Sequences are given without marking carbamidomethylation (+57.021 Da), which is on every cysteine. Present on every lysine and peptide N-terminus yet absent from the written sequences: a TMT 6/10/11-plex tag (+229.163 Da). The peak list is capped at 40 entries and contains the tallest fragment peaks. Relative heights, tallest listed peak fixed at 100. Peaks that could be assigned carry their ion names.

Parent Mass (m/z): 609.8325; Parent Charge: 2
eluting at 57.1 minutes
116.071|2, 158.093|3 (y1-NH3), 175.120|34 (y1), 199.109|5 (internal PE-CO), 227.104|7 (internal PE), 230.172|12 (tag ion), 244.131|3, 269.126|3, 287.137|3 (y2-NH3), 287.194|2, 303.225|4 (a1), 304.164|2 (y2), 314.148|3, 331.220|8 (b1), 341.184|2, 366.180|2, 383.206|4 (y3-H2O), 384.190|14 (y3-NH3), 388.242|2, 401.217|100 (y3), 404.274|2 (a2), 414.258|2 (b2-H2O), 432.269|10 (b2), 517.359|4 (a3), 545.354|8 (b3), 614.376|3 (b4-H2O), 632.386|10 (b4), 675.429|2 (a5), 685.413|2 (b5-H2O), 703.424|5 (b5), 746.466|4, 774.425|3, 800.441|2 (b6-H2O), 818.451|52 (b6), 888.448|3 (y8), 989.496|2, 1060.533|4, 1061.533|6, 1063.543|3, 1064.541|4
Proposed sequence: TTLSADPER
Confidence in the match: 0.99
Molecular formula: C48[13C]4H88N13[15N]O19; Calculated mass: 1217.6455 Da; Precursor error: +4.1 ppm; Matched intensity: 87%; Backbone bonds with an ion: 8 of 8; Source protein: Phosphoenolpyruvate carboxykinase (ATP) (pckA, B8FZX0); Location: 226-234

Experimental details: The biological source of the sample is Desulfitobacterium hafniense DCB-2. Digestion of the proteins employed trypsin. Acquisition details: instrument Orbitrap Fusion Lumos, fragmentation HCD.